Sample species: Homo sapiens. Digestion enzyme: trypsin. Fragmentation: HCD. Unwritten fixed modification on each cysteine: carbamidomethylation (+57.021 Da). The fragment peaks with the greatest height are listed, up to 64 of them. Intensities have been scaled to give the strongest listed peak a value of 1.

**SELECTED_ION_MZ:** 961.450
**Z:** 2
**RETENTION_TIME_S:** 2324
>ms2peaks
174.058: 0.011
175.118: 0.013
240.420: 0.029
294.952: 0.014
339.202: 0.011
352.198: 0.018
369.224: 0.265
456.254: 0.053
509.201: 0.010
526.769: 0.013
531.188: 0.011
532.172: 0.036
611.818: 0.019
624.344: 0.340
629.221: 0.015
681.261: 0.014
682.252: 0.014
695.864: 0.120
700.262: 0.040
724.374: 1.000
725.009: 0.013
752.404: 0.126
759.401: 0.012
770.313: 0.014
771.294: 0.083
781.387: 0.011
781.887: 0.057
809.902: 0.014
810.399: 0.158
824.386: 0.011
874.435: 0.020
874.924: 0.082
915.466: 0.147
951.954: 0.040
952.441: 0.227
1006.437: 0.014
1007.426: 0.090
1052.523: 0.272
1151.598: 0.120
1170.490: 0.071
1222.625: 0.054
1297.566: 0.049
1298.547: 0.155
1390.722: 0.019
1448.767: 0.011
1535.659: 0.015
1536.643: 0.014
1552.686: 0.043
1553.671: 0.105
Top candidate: [Carbamyl]-MEGNGPAAVHYQPASPPR [99%]
Formula: C82H124N26O26S; Calculated mass: 1920.8901 Da; Matched intensity: 85%; Backbone bonds with an ion: 14 of 17; Species: Homo sapiens; Precursor neutral mass: 1920.885 Da
Peaks accounted for:
724.374,y14++
624.344,y6+
1052.523,y9+
369.224,y3+
952.441,precursor-H2O++
1298.547,b12+
915.466,y8+
752.404,y7+
1151.598,y10+
695.864,y13++
1553.671,b15+
1007.426,b10+
771.294,b8+
1170.490,b11+
1222.625,y11+
456.254,y4+
700.262,b7+
532.172,b5+
874.435,y17++
611.818,y11++
1390.722,y13+
352.198,y3-NH3+
1535.659,b15-H2O+
1536.643,b15-NH3+
809.902,y16++
682.252,b7-H2O+
526.769,y9++
175.118,y1+
339.202,int. PAAV
781.387,y15++